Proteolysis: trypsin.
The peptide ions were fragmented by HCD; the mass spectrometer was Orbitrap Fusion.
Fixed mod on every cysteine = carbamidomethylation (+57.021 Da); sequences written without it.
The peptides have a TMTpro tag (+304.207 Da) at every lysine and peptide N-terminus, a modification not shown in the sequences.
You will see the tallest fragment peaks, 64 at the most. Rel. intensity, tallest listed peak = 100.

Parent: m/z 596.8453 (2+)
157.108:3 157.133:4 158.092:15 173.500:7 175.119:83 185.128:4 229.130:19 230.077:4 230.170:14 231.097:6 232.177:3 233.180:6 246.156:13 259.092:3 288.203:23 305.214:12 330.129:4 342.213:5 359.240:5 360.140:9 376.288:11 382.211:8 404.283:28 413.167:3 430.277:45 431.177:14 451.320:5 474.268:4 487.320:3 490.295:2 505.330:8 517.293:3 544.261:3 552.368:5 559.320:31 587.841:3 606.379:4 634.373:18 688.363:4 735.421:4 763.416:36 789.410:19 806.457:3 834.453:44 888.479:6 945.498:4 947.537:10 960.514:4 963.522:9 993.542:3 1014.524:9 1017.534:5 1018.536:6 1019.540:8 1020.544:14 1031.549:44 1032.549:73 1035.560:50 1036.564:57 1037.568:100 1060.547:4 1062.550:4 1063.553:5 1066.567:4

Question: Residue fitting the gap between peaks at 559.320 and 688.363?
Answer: The gap comes to 129.043. The residue that fits is glutamate (E), residue mass 129.043.

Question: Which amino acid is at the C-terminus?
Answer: Arginine (R).

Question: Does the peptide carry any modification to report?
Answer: No, none.

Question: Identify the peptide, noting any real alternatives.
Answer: VTEEAIAR
Reliability: 99%

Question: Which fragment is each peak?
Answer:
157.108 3 y1-H2O
157.133 4 internal-AI-CO
158.092 15 y1-NH3
173.500 7 n/a
175.119 83 y1
185.128 4 internal-AI
229.130 19 y2-NH3
230.077 4 n/a
230.170 14 n/a
231.097 6 internal-TE
232.177 3 n/a
233.180 6 n/a
246.156 13 y2
259.092 3 internal-EE
288.203 23 n/a
305.214 12 intact tag
330.129 4 internal-EEA
342.213 5 y3-NH3
359.240 5 y3
360.140 9 internal-TEE
376.288 11 a1
382.211 8 n/a
404.283 28 b1
413.167 3 n/a
430.277 45 y4
431.177 14 internal-TEEA
451.320 5 n/a
474.268 4 n/a
487.320 3 b2-H2O
490.295 2 n/a
505.330 8 b2
517.293 3 n/a
544.261 3 n/a
552.368 5 n/a
559.320 31 y5
587.841 3 p-H2O²⁺
606.379 4 a3
634.373 18 b3
688.363 4 y6
735.421 4 a4
763.416 36 b4
789.410 19 y7
806.457 3 a5
834.453 44 b5
888.479 6 n/a
945.498 4 n/a
947.537 10 b6
960.514 4 n/a
963.522 9 n/a
993.542 3 n/a
1014.524 9 n/a
1017.534 5 n/a
1018.536 6 n/a
1019.540 8 n/a
1020.544 14 n/a
1031.549 44 n/a
1032.549 73 n/a
1035.560 50 n/a
1036.564 57 n/a
1037.568 100 n/a
1060.547 4 n/a
1062.550 4 n/a
1063.553 5 n/a
1066.567 4 n/a

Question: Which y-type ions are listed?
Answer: y1, y2, y3, y4, y5, y6 and y7.